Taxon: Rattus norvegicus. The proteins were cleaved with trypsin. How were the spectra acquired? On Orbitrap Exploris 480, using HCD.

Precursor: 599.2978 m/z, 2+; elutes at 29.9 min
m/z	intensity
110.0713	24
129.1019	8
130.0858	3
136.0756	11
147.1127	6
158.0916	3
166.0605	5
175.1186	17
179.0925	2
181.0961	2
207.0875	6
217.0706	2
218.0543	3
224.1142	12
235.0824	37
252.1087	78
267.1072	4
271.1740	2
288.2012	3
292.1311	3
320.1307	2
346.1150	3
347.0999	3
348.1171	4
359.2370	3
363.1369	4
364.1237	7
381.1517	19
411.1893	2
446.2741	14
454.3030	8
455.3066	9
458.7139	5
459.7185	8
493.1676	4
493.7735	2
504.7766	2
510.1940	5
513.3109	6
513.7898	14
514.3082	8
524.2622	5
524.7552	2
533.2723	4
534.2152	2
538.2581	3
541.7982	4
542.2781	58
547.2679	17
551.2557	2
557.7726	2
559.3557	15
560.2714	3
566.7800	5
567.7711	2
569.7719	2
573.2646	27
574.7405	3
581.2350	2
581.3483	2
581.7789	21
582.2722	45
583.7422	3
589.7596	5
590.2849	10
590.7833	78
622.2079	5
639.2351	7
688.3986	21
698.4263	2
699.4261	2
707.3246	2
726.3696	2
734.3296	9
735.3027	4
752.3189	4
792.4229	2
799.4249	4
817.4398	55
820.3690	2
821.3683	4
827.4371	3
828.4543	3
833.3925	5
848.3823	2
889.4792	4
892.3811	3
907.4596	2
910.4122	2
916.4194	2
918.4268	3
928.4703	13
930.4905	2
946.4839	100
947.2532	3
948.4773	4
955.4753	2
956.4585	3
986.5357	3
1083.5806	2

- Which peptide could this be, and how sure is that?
  - NHEEEISALR 0.99

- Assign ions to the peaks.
  y1 = 175.1186; y2 = 288.2012; y3 = 359.2370; y4 = 446.2741; y5 = 559.3557; y6 = 688.3986; y7 = 817.4398; y8 = 946.4839; y9^2 = 542.2781; b2 = 252.1087; b3 = 381.1517; b4 = 510.1940; b5 = 639.2351; b6 = 752.3189; y1-17 = 158.0916; y2-17 = 271.1740; y7-18 = 799.4249; y8-18 = 928.4703; y9-18^2 = 533.2723; b2-17 = 235.0824; b3-18 = 363.1369; b3-17 = 364.1237; b4-17 = 493.1676; b5-17 = 622.2079; b8-18 = 892.3811; a2 = 224.1142; p-18^2 = 590.2849; p-17^2 = 590.7833; int. HE = 267.1072; immonium H = 110.0713

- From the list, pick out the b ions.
  b2, b3, b4, b5 and b6.

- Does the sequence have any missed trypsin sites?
  No missed cleavages.

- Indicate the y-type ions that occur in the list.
  y1, y2, y3, y4, y5, y6, y7, y8 and y9.

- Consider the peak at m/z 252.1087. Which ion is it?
  It is b2 at m/z 252.1087: the first 2 residues (NH), charge 1+.